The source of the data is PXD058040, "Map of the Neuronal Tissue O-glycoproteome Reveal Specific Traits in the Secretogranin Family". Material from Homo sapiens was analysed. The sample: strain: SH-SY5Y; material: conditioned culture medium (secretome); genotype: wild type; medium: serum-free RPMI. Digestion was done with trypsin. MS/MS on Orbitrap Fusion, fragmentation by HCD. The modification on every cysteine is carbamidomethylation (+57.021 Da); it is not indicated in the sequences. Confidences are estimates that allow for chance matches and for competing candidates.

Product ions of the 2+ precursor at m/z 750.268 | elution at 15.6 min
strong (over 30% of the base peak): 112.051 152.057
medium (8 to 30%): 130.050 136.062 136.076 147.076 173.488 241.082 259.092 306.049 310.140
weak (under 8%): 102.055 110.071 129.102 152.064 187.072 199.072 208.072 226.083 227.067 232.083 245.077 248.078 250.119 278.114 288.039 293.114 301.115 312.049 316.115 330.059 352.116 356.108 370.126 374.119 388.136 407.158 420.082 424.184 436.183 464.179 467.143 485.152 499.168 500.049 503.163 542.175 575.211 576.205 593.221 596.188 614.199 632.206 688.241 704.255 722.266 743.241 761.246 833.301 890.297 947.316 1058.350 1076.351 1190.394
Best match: EDEEEEEGENYQ
Estimated confidence: firm, 99%
Other candidates: n/a
Chemical formula: C59H82N14O32
Calculated monoisotopic mass: 1498.5220 Da
Share of listed intensity explained: 38%
Cleavages seen: 10 of 11
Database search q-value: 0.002
Protein match: Secretogranin-1 (CHGB, P05060)
Residues: 163-174
Protein's organism: Homo sapiens
Matched peaks: 147.076: y1, 310.140: y2, 424.184: y3, 245.077: b2, 374.119: b3, 503.163: b4, 632.206: b5, 761.246: b6, 890.297: b7, 947.316: b8, 1076.351: b9, 1190.394: b10, 130.050: y1-NH3, 293.114: y2-NH3, 407.158: y3-NH3, 593.221: y5-NH3, 722.266: y6-NH3, 227.067: b2-H2O, 356.108: b3-H2O, 485.152: b4-H2O, 614.199: b5-H2O, 743.241: b6-H2O, 1058.350: b9-H2O, 102.055: a1, 301.115: int GEN, 316.115: int EEG, 370.126: int EEE-H2O, 388.136: int EEE, 464.179: int GENY, 136.076: imm Y